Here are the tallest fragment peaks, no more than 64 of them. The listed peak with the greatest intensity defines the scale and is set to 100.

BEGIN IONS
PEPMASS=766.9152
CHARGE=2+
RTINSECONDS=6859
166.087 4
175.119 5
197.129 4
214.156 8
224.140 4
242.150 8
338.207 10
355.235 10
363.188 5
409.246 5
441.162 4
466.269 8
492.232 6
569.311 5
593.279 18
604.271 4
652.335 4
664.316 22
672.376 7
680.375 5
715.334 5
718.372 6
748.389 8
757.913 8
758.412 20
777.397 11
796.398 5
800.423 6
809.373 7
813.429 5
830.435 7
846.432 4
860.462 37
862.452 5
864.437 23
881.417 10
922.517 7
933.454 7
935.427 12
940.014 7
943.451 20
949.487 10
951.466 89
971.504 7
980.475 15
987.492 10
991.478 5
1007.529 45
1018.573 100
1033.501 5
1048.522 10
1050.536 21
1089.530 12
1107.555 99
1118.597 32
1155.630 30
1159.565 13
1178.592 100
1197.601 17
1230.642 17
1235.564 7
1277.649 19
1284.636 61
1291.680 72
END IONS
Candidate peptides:
  QLLAGVSSLATESEK | 99%
Modifications: none; Matched intensity: 47%; Bonds covered: 11 of 14; From protein: AP2 domain transcription factor AP2X-7 (TGRH88_039750, A0A7J6JZW0); Taxon: Toxoplasma gondii; Residues whose order the peaks leave open: Q1-L2, S13-K15
Fragment matches:
363.188 y3
492.232 y4
593.279 y5
664.316 y6
777.397 y7
864.437 y8
951.466 y9
1050.536 y10
1107.555 y11
1178.592 y12
1291.680 y13
242.150 b2
355.235 b3
933.454 y9-H2O
1033.501 y10-NH3
224.140 b2-H2O
338.207 b3-NH3
409.246 b4-NH3
466.269 b5-NH3
214.156 a2
757.913 prec-H2O++

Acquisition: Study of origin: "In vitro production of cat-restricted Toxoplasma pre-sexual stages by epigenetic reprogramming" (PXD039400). The study's record names Homo sapiens and Toxoplasma gondii RH. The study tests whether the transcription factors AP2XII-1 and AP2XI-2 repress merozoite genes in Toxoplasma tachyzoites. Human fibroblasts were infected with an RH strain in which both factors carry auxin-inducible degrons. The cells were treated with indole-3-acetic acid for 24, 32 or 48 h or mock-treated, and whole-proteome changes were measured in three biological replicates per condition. For digestion, trypsin was used. Note that the instrument was Q Exactive HF.